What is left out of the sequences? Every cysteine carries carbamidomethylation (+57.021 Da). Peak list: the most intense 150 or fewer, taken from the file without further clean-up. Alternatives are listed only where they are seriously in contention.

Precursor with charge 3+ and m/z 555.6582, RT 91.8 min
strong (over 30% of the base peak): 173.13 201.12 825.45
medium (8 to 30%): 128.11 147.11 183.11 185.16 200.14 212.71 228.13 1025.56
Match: VTVLNLTVHAIDIEK
Posterior probability: 90%
Theoretical neutral mass: 1663.9509 Da
Bond coverage: 4 of 14
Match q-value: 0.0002
Neutral mass: 1663.953 Da
Stretches of unproven order: V1-T2, V3-L6, T7-V8, H9-E14
Assigned peaks: 147.11: y1 | 173.13: a2 | 183.11: b2-H2O | 200.14: int(LN-CO) | 201.12: b2 | 228.13: int(LN) | 825.45: y7 | 1025.56: y9

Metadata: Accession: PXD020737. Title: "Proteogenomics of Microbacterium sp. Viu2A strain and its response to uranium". The origin of the sample is Microbacterium sp. Experimental condition: strain: Viu2A. Peptides were generated by digestion with trypsin. Run on Q Exactive HF.